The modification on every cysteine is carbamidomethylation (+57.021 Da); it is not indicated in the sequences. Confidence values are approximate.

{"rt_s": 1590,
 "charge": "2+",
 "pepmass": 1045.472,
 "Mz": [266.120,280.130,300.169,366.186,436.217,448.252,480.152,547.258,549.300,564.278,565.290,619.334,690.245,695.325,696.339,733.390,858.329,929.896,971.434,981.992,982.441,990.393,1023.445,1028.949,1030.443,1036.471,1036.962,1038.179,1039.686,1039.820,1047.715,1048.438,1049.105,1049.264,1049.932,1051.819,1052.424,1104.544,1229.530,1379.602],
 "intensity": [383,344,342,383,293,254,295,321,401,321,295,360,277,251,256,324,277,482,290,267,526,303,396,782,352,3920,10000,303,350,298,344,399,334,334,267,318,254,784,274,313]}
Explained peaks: {"1036.96": "precursor-NH3++", "1036.47": "precursor-H2O++", "1104.54": "y10", "266.12": "b2", "619.33": "y6", "733.39": "y7", "547.26": "b5-NH3", "564.28": "b5", "1379.60": "y12"}
Candidate sequences:
- QHVAQFCDIEENATNVSK [90%]
Mods: only the fixed ones; Formula: C87H136N26O32S; Cleavages seen: 6 of 17

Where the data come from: Sample conditions: organism: Macaca fascicularis; material: sperm. The protease here was trypsin. Note that the instrument was timsTOF Pro.